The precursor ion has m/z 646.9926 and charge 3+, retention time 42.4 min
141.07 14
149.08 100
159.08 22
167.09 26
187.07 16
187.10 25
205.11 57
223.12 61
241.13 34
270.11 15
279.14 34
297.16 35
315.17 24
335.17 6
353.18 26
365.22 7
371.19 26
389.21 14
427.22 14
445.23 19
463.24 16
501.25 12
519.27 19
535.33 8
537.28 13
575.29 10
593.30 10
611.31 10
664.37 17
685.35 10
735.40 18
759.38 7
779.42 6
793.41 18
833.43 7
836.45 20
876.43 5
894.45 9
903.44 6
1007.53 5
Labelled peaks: 365.22 (y3 +AFK); 664.37 (y5 +EK[Acetyl]); 735.40 (y6 +A); 836.45 (y7 +T); 187.07 (b2 +GE); 903.44 (b9); 270.11 (b3-H2O); 159.08 (a2)
Match: GETTTKAVDAETAEK[Acetyl]AFK (0.35) or something unlisted (0.65)
Neutral mass: 1937.956 Da

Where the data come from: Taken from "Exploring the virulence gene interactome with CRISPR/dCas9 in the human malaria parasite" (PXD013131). organism=Plasmodium falciparum 3D7. The digest was prepared with trypsin. Acquisition details: instrument Q Exactive HF-X, fragmentation HCD.